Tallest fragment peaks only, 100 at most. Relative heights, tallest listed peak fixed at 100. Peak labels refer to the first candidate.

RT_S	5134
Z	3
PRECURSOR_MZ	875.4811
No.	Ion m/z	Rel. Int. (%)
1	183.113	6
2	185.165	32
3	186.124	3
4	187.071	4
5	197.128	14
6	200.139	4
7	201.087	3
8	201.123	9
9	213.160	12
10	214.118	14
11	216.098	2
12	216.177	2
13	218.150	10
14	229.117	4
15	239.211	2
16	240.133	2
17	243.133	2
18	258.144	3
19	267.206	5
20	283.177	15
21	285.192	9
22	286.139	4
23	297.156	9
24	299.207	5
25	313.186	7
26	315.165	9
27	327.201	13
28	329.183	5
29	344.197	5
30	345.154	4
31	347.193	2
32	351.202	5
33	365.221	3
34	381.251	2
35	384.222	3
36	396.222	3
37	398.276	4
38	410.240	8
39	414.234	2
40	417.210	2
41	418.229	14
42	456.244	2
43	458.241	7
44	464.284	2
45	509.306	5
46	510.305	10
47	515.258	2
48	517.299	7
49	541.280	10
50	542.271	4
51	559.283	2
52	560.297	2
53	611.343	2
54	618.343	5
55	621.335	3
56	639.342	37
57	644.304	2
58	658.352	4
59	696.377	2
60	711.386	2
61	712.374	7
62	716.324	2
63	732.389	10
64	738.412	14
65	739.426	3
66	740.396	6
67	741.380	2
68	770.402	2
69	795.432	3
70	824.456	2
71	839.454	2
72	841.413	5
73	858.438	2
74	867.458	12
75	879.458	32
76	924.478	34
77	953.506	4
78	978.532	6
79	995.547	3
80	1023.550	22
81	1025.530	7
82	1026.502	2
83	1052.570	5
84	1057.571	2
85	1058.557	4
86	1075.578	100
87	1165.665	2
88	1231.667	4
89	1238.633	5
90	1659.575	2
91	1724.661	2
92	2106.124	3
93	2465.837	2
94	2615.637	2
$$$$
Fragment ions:
y(2) 218.150
y(3) 347.193
y(4) 418.229
y(5) 517.299
y(6) 618.343
y(7) 732.389
y(8) 879.458
y(9) 978.532
y(10) 1075.578
y(12) 1231.667
b(2) 213.160
b(4) 327.201
b(13) 1165.665
y(2)-H2O 200.139
y(2)-NH3 201.123
y(3)-H2O 329.183
y(10)-H2O 1057.571
y(10)-NH3 1058.557
b(6)-H2O 509.306
a(2) 185.165
a(4) 299.207
internal GK 186.124
internal EG 187.071
internal VP 197.128
internal AE 201.087
internal VGG 214.118
internal NT 216.098
internal EV 229.117
internal GVT-H2O 240.133
internal LE 243.133
internal GVT 258.144
internal PGK 283.177
internal VEG 286.139
internal NTV-H2O 297.156
internal VGGV 313.186
internal NTV 315.165
internal PVF 344.197
internal TPGK 384.222
internal PVFN 458.241
internal PGKGGL 510.305
internal PVFNTV 658.352
Putative IDs:
1) IVGGVTPGKGGLEVEGVPVFNTVAEAK 0.98
Modifications: none | Elemental formula: C118H194N30O37 | Calculated monoisotopic mass: 2623.4221 Da | Precursor error: -0.2 ppm | Intensity explained: 58% | Backbone bonds with an ion: 13 of 26 | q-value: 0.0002 | From protein: Succinate--CoA ligase [ADP-forming] subunit alpha (sucD, A0A0B6AQA9) | Protein positions: 35-61 | Species: Priestia megaterium | Neutral mass: 2623.421 Da

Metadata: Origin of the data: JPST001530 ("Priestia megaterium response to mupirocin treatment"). Taxon: Priestia megaterium NBRC 15308 = ATCC 14581. Conditions of this sample: strain: NBRC 15308 (ATCC 14581). Cleavage enzyme: trypsin. Note that the instrument was Q Exactive.